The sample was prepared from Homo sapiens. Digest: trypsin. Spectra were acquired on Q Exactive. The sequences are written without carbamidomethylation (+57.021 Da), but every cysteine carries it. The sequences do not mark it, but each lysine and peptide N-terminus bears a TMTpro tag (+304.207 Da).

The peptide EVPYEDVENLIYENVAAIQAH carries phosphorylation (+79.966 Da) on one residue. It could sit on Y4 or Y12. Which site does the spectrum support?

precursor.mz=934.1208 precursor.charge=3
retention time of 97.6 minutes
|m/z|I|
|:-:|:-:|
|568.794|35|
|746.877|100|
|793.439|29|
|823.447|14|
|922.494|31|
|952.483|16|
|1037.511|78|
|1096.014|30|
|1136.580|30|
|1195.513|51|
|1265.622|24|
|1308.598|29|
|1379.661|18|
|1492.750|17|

The modification must be on Y12, not on Y4, to fit b6 at 1037.511, b7 at 1136.580 and y10 at 1195.513. The modification lies on Y12, hence EVPYEDVENLIY[Phospho]ENVAAIQAH.

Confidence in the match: 99%
Interpreted peaks: b6 at 1037.511; y10 at 1195.513; b7 at 1136.580; y11 at 1308.598; b4 at 793.439; b8 at 1265.622; b9 at 1379.661; b10 at 1492.750; y9 at 952.483; y8 at 823.447